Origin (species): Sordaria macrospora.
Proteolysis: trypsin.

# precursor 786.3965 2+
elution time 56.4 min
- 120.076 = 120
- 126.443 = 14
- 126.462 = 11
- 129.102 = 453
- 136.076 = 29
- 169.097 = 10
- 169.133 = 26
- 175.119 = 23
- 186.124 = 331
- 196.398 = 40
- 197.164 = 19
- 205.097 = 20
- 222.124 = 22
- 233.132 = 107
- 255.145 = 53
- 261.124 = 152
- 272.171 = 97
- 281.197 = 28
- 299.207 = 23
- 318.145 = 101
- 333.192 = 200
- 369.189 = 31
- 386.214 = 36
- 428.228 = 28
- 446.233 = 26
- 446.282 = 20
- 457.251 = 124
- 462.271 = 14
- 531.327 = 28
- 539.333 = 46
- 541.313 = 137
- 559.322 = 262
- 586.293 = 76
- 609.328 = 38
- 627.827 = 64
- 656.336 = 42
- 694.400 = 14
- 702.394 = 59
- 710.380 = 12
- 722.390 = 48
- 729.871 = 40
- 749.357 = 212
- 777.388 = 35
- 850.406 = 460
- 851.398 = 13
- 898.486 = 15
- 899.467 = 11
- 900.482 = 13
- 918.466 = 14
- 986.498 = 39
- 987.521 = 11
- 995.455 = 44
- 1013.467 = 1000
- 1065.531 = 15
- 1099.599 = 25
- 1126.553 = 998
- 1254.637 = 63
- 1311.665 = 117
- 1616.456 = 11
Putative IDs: {"[Acetyl]-AFGKLYTYEANPR": "99%"}
Formula: C73H106N18O21 | Theoretical neutral mass: 1570.7780 Da | Matched intensity: 81% | Protein's organism: Sordaria macrospora | Observed mass: 1570.778 Da
Matched peaks:
imm Y: 136.076
y1: 175.119
int. GK: 186.124
int. FG: 205.097
y2-17: 255.145
b2: 261.124
y2: 272.171
int. GKL: 299.207
b3: 318.145
int. FGK: 333.192
y3-17: 369.189
y3: 386.214
b4-18: 428.228
y4: 457.251
int. GKLY: 462.271
a5: 531.327
b5-18: 541.313
b5: 559.322
y5: 586.293
y10^2+: 627.827
y11^2+: 656.336
b6: 722.390
y12^2+: 729.871
y6: 749.357
precursor-18^2+: 777.388
y7: 850.406
b8: 986.498
y8-18: 995.455
y8: 1013.467
y9: 1126.553
y10: 1254.637
y11: 1311.665